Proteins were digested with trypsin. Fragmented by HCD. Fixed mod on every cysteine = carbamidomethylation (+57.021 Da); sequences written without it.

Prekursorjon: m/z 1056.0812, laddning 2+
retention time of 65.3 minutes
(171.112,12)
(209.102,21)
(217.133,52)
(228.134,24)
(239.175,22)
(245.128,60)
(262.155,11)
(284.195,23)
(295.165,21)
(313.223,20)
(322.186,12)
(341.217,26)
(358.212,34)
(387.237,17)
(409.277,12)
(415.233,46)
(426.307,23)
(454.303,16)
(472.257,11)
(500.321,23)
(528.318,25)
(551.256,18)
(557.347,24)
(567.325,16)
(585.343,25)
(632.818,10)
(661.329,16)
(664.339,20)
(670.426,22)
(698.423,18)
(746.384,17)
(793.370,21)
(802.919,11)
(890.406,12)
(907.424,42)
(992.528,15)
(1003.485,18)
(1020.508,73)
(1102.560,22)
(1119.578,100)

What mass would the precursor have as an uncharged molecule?
2110.148 Da; that is (m/z − 1.00728) times 2.

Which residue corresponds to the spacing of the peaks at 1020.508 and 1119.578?
The gap amounts to 99.070; the matching residue is valine (V) at residue mass 99.068.

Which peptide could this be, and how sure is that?
AHLNDLENIVPFLGIGLLY (confidence 0.99)

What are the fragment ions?
b2 209.102
internal GIG 228.134
internal LGI 284.195
y2 295.165
b3 322.186
internal LGIG 341.217
internal PFL 358.212
internal PFLG 415.233
internal PFLGI 528.318
b5 551.256
b6 664.339
b8-NH3 890.406
b8 907.424
b9-NH3 1003.485
b9 1020.508
b10-NH3 1102.560
b10 1119.578

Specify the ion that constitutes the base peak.
m/z 1119.578 represents b10, namely the first 10 residues (AHLNDLENIV), charge 1+.

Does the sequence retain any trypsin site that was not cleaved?
There are none.

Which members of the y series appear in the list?
y2.